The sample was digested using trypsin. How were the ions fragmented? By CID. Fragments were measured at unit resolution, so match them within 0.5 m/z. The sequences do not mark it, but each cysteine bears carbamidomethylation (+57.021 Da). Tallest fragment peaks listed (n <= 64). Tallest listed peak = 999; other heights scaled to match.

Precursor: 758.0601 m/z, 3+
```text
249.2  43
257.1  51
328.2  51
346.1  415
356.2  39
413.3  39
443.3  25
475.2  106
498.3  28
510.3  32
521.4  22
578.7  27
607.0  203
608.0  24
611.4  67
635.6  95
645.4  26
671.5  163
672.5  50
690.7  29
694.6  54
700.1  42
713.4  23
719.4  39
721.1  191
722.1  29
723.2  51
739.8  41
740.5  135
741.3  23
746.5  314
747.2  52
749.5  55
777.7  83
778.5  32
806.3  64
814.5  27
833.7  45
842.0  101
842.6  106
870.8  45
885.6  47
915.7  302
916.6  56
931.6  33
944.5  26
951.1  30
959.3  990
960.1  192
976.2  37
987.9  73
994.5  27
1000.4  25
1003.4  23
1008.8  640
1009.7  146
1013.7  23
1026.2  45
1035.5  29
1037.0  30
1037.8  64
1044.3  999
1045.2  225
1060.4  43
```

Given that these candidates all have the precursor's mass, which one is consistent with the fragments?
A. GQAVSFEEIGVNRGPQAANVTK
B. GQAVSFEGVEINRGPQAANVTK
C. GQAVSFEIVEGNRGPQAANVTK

Result: C, GQAVSFEIVEGNRGPQAANVTK. Matches (b and y ions) = 17 for A, 16 for B and 21 for C.

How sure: 0.99
Explained peaks: 1044.3 (y20^2) | 959.3 (y18^2) | 1008.8 (y19^2) | 915.7 (y17^2) | 607.0 (y12^2) | 721.1 (y14^2) | 671.5 (y13^2) | 842.0 (y16^2) | 777.7 (y15^2) | 694.6 (b13^2) | 257.1 (b3) | 1060.4 (b10) | 356.2 (b4) | 719.4 (b7) | 931.6 (b9) | 814.5 (b8-18) | 713.4 (y7-18)